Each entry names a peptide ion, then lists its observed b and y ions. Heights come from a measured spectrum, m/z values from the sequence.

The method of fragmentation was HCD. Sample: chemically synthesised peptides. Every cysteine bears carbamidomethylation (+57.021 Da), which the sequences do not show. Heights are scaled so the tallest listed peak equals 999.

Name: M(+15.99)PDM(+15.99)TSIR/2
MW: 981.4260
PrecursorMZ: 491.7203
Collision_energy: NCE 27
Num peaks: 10
175.119 318 y1
245.095 293 b2
288.203 176 y2
360.122 113 b3
375.235 433 y3
418.203 999 y7^2
476.283 352 y4
623.318 402 y5
738.345 604 y6
835.398 687 y7

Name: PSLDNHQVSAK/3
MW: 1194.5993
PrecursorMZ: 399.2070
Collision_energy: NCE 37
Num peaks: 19
147.113 999 y1
185.092 460 b2
218.150 488 y2
298.176 50 b3
305.182 633 y3
332.656 96 b6^2
335.188 182 y6^2
392.209 94 y7^2
396.685 273 b7^2
404.250 374 y4
413.203 229 b4
449.723 94 y8^2
506.265 34 y9^2
527.246 82 b5
532.309 285 y5
664.305 187 b6
669.368 157 y6
783.411 78 y7
898.438 182 y8

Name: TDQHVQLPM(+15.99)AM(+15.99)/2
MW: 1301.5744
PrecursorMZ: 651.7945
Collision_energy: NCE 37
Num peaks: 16
166.053 999 y1
217.082 47 b2
237.090 751 y2
345.140 63 b3
355.167 69 b6^2
384.126 121 y3
411.709 52 b7^2
460.235 93 b8^2
481.179 594 y4
482.199 771 b4
581.268 771 b5
594.263 77 y5
709.326 861 b6
822.410 673 b7
919.463 24 b8
1066.499 35 b9

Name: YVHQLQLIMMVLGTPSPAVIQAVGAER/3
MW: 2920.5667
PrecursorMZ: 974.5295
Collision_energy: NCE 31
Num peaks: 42
175.119 62 y1
304.162 22 y2
375.199 24 y3
385.203 11 b6^2
400.198 72 b3
432.220 195 y4
441.745 45 b7^2
498.287 213 b8^2
528.257 73 b4
531.289 91 y5
555.817 343 y11^2
563.807 369 b9^2
599.333 37 y12^2
602.326 114 y6
629.328 240 b10^2
641.341 90 b5
647.859 237 y13^2
678.862 95 b11^2
698.383 83 y14^2
726.894 15 y15^2
730.384 182 y7
763.915 13 b13^2
769.399 120 b6
783.436 23 y16^2
814.439 18 b14^2
843.468 225 y8
882.483 190 b7
942.537 92 y9
995.567 284 b8
1110.627 278 y11
1126.608 270 b9
1197.659 126 y12
1197.666 126 y23^2
1257.648 180 b10
1294.711 999 y13
1356.717 145 b11
1395.759 98 y14
1452.781 256 y15
1469.801 52 b12
1526.822 30 b13
1565.865 65 y16
1627.870 27 b14

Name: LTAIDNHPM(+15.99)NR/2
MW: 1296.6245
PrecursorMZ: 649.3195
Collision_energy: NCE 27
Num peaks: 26
175.119 77 y1
215.139 138 b2
286.176 117 b3
289.162 47 y2
335.658 26 y5^2
383.198 19 b7^2
392.680 114 y6^2
399.260 62 b4
436.197 36 y3
450.193 121 y7^2
506.735 299 y8^2
514.287 109 b5
533.250 999 y4
542.254 685 y9^2
592.777 408 y10^2
628.330 39 b6
670.309 251 y5
765.389 401 b7
784.352 294 y6
862.442 15 b8
899.379 494 y7
1009.477 18 b9
1012.463 123 y8
1083.500 154 y9
1123.520 26 b10
1184.548 18 y10

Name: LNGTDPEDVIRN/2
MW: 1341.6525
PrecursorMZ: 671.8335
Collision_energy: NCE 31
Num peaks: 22
133.061 69 y1
228.134 275 b2
285.156 88 b3
289.162 110 y2
386.203 25 b4
402.246 86 y3
421.722 213 y7^2
479.235 48 y8^2
501.230 116 b5
501.314 107 y4
558.270 11 y10^2
598.283 14 b6
605.807 12 b11^2
615.291 28 y11^2
616.341 105 y5
745.384 45 y6
842.437 999 y7
957.464 246 y8
1058.511 63 y9
1115.533 280 y10
1210.606 10 b11
1229.576 43 y11